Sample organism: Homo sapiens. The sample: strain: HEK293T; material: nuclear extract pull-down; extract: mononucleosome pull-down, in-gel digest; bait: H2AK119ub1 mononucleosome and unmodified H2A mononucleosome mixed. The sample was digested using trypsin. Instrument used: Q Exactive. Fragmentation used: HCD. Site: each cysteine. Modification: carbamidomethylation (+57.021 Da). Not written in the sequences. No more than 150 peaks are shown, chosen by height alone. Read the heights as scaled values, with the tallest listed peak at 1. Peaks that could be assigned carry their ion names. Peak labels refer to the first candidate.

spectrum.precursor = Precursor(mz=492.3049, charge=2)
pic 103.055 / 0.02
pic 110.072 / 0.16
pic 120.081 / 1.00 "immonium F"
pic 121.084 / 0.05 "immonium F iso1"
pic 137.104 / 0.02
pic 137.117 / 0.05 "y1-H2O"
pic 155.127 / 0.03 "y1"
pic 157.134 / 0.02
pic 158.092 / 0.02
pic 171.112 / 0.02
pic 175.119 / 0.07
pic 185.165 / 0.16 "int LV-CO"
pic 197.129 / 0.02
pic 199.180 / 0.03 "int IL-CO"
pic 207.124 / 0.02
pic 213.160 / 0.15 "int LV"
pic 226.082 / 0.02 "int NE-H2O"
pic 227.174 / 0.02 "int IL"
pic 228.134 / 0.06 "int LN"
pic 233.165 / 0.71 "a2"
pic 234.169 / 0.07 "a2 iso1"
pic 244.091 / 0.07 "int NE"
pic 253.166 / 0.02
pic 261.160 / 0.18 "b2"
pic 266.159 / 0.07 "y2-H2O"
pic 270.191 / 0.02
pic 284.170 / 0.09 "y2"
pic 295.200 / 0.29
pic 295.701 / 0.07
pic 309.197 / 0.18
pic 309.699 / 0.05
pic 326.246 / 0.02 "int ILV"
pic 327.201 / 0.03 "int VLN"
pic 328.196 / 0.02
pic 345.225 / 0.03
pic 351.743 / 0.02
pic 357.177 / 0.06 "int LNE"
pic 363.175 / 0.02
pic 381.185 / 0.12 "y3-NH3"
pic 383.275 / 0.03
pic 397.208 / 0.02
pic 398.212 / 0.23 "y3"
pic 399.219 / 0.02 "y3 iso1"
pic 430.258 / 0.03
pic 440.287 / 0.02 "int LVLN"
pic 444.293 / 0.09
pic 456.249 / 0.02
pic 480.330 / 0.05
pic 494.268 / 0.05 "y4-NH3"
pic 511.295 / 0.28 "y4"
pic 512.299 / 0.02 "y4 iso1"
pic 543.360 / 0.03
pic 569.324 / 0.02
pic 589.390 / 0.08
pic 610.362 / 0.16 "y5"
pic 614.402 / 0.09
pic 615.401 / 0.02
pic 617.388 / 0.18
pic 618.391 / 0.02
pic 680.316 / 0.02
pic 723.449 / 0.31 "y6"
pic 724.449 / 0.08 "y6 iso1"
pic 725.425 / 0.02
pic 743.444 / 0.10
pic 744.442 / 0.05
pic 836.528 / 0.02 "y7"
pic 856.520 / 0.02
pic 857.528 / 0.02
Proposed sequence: FILVLNEK[+8.0142]
Probability correct: 0.99
PTMs: a heavy SILAC label on K8
Calculated mass: 982.5943 Da
Bond coverage: 7 of 7
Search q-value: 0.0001
Species: Homo sapiens
Residues the ladder does not order: none